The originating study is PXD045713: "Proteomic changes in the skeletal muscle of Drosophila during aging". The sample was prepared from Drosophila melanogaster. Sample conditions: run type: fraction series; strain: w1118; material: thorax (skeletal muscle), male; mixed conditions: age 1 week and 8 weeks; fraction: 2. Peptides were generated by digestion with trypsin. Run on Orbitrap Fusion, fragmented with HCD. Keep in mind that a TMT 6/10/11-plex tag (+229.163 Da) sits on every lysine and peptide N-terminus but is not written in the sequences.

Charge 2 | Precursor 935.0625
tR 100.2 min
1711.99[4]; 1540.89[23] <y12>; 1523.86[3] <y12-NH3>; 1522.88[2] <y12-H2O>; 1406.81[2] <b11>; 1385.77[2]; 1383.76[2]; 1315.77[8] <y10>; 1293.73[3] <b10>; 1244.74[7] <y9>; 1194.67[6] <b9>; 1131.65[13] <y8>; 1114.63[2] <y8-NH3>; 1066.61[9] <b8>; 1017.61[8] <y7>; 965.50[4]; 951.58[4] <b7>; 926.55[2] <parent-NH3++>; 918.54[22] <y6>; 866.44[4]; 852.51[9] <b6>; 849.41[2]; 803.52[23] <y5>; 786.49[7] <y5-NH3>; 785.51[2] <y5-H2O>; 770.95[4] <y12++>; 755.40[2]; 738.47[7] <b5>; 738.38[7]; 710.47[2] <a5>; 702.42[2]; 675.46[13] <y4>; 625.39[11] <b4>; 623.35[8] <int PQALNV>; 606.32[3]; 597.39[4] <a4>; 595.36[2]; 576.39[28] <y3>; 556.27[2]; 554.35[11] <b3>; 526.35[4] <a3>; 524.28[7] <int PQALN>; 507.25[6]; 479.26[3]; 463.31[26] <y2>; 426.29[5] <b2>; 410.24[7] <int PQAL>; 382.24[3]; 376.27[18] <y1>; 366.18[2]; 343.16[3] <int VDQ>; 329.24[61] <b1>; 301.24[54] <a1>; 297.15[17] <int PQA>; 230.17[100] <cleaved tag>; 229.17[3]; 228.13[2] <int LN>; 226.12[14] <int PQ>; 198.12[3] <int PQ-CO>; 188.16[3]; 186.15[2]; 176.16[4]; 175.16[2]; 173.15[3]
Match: VPQALNVDQVLSK (99%)
Mods: only the fixed ones
Elemental formula: C78[13C]8H147N19[15N]2O24
Neutral mass: 1868.110 Da